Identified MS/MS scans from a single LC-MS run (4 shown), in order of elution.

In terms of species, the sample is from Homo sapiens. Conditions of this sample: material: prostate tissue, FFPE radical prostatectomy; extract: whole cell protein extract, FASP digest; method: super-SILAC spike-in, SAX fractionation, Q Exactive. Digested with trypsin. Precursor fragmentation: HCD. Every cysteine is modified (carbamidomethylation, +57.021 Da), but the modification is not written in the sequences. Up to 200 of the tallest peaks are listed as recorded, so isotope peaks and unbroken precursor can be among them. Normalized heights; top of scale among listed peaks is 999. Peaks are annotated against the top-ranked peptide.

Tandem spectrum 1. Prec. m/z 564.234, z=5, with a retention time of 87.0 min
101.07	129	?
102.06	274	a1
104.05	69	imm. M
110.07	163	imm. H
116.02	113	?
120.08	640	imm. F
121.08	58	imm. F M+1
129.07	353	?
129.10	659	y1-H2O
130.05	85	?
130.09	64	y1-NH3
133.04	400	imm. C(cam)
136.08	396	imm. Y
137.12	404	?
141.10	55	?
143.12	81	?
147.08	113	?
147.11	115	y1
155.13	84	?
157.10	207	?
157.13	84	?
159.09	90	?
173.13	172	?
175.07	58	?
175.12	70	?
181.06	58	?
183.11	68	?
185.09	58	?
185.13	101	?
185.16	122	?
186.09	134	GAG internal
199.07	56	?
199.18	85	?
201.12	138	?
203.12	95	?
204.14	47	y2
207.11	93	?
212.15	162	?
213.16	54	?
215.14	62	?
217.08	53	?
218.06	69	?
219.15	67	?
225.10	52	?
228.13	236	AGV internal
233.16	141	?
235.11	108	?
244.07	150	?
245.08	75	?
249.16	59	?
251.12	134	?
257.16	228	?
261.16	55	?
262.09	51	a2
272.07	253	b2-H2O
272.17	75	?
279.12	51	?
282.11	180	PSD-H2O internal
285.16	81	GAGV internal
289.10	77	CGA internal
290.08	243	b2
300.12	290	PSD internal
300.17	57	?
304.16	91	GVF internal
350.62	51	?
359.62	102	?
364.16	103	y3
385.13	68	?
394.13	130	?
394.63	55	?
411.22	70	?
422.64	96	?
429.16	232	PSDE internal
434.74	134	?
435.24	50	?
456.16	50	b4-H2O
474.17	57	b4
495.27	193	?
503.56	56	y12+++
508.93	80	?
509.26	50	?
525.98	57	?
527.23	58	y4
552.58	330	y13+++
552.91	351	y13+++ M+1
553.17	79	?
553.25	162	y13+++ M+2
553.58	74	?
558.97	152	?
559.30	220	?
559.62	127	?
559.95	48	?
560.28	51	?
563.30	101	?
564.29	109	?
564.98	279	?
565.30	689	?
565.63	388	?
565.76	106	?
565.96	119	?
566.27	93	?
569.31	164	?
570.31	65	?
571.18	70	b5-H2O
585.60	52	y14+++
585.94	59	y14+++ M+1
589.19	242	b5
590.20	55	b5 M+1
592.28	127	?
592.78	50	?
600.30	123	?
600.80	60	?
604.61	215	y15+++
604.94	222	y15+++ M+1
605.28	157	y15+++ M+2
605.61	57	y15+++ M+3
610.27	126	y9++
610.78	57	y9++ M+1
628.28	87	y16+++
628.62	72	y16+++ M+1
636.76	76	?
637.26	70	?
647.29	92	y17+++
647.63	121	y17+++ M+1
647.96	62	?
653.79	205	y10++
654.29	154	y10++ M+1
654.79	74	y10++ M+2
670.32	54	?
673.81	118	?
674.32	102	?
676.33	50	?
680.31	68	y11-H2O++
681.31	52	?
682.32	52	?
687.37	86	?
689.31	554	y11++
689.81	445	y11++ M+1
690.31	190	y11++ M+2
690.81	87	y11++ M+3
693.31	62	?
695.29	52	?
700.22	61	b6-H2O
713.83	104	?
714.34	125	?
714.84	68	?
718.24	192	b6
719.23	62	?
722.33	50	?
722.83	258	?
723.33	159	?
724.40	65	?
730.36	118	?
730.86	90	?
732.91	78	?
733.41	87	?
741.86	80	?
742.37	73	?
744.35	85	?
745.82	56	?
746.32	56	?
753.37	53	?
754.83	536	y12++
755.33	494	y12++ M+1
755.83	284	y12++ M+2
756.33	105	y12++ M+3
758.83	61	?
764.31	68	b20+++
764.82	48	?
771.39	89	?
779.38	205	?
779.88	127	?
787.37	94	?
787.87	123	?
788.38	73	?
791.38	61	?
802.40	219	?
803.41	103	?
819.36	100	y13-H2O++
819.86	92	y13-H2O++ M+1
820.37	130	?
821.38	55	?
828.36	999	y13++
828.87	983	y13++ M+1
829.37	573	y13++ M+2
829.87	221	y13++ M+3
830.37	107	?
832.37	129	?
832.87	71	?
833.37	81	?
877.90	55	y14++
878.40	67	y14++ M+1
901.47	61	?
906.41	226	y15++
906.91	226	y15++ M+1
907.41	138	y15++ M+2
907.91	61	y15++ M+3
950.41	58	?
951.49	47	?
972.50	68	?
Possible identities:
* ECPSDECGAGVFMASHFDRHYCGK (very strong, 99%)
Observed mass: 2816.134 Da; Stretches of unproven order: E1-C2, P3-S4, H16-H20

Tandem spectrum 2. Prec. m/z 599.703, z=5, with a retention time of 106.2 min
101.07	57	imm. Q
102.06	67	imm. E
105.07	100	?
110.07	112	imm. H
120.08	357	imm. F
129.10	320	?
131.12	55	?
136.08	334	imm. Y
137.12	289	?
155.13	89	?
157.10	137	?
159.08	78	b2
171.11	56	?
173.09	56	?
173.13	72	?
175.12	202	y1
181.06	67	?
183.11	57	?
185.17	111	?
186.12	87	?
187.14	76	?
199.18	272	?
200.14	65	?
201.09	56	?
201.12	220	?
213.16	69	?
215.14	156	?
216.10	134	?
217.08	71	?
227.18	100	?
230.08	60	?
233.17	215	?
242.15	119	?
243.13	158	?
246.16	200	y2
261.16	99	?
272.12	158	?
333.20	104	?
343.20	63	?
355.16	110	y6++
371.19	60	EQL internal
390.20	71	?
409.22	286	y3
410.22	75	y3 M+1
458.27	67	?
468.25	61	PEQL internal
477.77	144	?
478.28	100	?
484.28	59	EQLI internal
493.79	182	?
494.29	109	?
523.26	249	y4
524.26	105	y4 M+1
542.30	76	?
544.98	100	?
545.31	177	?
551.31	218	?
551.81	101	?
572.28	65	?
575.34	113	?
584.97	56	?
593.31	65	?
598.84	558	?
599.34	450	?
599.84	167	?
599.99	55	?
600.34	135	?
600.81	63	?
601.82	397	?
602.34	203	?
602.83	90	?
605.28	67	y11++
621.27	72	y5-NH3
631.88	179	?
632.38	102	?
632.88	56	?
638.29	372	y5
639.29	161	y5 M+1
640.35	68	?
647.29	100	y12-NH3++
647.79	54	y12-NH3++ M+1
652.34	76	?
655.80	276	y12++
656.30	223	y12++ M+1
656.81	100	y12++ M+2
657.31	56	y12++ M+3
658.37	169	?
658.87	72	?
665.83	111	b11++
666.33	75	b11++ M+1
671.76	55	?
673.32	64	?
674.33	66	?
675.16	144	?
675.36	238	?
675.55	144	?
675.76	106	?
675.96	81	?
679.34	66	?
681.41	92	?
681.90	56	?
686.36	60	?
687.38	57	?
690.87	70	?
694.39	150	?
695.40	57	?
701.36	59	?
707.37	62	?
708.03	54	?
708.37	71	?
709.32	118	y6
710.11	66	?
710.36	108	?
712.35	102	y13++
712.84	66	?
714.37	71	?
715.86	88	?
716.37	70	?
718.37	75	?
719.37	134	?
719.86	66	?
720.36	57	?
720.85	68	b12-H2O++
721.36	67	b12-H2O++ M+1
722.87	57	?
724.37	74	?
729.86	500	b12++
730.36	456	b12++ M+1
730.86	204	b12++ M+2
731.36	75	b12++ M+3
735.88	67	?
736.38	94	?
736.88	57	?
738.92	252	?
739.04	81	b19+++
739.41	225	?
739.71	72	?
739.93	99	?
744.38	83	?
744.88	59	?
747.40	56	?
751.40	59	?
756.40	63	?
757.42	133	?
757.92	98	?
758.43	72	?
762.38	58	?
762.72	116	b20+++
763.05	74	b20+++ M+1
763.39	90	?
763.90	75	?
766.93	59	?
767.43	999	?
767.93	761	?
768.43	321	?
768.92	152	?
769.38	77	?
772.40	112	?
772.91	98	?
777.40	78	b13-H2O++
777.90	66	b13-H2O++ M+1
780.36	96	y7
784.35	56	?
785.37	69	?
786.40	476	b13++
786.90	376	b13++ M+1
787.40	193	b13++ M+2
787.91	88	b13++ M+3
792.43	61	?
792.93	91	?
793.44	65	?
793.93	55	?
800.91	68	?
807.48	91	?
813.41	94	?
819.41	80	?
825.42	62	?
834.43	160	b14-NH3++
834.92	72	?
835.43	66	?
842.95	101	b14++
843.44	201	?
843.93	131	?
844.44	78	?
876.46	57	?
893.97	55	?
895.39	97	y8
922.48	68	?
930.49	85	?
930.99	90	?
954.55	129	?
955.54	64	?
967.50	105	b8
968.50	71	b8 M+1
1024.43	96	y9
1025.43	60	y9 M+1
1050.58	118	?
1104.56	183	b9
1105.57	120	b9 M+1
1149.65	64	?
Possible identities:
* TGTYRQLFHPEQLITGKEDAAN[Deamidated]NYAR (strong, 90%)
* TGTYRQLFHPEQLITGKEDAANN[Deamidated]YAR (very weak, 5%)
Localization is not certain.
Observed mass: 2993.479 Da; Stretches of unproven order: T1-G2, T3-F8, P10-E11, G16-K17

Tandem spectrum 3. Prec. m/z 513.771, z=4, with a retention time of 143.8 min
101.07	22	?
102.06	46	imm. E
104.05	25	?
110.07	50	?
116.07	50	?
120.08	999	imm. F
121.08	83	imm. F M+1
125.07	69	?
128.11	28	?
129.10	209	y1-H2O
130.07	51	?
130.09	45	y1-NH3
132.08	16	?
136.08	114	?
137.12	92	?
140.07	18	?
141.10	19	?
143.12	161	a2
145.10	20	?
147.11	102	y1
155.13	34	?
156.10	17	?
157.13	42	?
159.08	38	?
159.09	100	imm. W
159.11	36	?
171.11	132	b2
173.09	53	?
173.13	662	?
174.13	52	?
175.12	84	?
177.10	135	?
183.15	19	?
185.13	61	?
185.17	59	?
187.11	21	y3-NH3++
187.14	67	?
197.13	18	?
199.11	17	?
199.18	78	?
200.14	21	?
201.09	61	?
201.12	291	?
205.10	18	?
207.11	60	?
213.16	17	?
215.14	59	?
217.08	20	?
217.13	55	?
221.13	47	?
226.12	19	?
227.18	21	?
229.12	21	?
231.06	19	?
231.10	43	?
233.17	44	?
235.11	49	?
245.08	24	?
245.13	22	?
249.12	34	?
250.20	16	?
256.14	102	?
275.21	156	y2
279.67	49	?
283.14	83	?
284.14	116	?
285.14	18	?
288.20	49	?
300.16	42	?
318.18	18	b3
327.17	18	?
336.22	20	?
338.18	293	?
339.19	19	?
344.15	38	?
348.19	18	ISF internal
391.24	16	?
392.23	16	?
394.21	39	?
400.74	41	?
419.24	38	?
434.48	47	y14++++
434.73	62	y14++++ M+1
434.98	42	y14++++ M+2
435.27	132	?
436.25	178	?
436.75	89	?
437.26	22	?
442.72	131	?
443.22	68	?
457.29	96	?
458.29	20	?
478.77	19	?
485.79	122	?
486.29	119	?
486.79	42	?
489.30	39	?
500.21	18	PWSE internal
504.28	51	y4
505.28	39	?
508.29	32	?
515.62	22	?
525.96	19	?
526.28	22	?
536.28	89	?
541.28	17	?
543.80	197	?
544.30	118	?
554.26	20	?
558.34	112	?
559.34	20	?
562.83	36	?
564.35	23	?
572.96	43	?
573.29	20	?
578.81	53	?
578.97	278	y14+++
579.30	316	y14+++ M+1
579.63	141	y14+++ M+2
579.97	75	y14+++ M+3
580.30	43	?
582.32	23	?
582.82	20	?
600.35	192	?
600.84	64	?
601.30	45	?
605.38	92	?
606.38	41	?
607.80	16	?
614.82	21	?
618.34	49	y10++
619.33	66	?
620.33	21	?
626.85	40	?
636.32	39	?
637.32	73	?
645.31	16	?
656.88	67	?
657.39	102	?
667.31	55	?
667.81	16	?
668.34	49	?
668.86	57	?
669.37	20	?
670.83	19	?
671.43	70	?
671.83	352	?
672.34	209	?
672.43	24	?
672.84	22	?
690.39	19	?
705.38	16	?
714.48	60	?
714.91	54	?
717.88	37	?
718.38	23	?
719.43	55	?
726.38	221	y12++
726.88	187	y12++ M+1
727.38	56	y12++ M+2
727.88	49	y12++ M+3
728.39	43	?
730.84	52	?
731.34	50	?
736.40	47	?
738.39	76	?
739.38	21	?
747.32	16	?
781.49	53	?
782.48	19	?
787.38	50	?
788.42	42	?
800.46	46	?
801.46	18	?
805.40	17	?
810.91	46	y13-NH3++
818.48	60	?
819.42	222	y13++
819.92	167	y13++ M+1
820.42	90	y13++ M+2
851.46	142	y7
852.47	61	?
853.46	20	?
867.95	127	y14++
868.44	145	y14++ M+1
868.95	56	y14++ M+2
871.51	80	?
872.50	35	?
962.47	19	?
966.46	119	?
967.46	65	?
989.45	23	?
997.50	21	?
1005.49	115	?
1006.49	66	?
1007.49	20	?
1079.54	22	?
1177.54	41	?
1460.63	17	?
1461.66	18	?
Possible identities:
* IGFPWSEIRN[Deamidated]ISFNDKK (very strong, 99%)
Observed mass: 2051.055 Da; Stretches of unproven order: I1-G2, S6-E7, I8-N10, I11-F13, N14-D15

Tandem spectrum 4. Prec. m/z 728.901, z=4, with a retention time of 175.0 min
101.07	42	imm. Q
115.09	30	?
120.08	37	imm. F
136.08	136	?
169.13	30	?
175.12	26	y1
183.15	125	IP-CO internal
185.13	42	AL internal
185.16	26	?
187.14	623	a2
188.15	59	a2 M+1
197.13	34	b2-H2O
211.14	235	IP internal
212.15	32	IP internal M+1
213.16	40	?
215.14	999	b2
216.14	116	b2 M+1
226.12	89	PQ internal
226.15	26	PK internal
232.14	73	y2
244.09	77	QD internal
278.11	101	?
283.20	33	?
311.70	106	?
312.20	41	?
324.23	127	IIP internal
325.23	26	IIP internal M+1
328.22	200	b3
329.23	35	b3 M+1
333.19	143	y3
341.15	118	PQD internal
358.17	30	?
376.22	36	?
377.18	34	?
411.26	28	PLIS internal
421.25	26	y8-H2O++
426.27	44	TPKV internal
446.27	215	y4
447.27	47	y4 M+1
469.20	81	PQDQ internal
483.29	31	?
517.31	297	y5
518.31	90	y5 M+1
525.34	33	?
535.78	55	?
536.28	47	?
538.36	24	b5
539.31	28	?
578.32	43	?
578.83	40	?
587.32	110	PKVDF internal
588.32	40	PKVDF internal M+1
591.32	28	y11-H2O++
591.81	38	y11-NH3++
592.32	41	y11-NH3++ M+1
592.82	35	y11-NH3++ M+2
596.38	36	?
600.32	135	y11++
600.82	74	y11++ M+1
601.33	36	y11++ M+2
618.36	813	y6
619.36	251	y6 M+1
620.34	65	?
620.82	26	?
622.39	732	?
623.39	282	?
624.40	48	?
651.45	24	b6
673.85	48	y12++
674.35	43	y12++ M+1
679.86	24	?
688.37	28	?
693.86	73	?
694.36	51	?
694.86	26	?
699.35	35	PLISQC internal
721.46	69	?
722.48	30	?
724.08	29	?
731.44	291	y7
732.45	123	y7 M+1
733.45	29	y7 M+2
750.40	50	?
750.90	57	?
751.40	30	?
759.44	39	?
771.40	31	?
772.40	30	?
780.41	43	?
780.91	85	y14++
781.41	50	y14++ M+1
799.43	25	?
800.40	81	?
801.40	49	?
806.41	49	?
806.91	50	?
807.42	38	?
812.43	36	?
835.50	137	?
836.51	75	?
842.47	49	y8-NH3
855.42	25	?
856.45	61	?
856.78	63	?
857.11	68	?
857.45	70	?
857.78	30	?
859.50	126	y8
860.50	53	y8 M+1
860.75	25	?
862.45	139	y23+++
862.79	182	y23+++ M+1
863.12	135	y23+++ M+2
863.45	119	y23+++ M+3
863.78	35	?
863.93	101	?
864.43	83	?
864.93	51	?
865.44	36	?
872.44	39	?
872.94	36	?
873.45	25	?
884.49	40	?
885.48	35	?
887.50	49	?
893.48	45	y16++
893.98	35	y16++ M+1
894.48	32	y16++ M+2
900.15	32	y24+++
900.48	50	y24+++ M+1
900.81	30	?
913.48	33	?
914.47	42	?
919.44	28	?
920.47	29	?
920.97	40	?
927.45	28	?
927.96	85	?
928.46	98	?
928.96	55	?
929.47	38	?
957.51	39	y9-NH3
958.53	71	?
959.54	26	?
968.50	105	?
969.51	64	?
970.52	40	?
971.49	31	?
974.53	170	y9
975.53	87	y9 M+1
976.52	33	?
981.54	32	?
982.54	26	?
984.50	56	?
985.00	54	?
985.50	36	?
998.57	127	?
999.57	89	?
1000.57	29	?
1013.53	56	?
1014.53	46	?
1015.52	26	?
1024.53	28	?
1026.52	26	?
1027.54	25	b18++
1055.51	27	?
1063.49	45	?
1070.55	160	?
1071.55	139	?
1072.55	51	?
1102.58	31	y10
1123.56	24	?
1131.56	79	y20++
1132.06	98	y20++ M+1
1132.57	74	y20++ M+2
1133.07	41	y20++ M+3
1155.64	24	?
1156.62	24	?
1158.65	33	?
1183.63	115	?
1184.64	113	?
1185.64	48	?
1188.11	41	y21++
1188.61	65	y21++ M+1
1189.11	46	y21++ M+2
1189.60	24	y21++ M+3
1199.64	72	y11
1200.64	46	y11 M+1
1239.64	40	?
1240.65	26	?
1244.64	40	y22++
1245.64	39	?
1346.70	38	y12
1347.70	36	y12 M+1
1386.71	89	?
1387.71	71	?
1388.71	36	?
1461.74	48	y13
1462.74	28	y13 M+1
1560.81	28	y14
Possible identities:
* TIIPLISQCTPKVDFPQDQLTALTGR (very strong, 99%)
Observed mass: 2911.575 Da; Stretches of unproven order: T1-I2, S7-T10, P11-K12